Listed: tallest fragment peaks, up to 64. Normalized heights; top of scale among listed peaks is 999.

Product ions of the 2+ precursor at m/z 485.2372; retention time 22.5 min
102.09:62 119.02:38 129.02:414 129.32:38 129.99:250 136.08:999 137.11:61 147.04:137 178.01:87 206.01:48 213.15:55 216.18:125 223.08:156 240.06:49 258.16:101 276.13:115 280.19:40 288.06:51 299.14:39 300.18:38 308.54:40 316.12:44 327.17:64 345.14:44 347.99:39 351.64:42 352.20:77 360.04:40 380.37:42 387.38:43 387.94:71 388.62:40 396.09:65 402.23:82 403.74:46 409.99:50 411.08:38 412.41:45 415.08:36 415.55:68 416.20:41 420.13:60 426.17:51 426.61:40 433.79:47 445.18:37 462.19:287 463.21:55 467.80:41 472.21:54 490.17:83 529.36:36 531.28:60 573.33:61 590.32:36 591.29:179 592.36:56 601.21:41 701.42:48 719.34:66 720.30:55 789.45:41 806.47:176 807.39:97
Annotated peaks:
y1 +K: 147.04
y2 +E: 276.13
y3 +W: 462.19
y4 +E: 591.29
y5 +K: 719.34
y6 +S: 806.47
y1-18: 129.02
y2-18: 258.16
y3-17: 445.18
y4-18: 573.33
y5-18: 701.42
b4-18: 490.17
a2: 223.08
y3+i: 463.21
y4+i: 592.36
y6+i: 807.39
Match: YSKEWEK, 0.99
Chemical formula: C45H64N10O14
Explained intensity: 37%
Protein match: isoleucine--tRNA ligase (CHLRE_16g651750v5, A8J9F3)
Protein positions: 130-136
Taxon: Chlamydomonas reinhardtii
Precursor neutral mass: 968.460 Da

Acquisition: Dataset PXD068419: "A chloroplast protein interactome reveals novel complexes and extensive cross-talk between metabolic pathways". Taxonomy: Chlamydomonas reinhardtii. Sample details: material: cells; genotype: expressing Venus-3xFLAG-tagged chloroplast protein; treatment: anti-FLAG affinity purification; medium: TP medium, air bubbling, 150 umol photons m-2 s-1 light; extract: FLAG pull-down eluate, in-gel tryptic digest. Enzyme used for proteolysis: trypsin. Which instrument? Orbitrap Fusion Lumos. Low-resolution MS/MS; allow 0.5 m/z on fragment masses.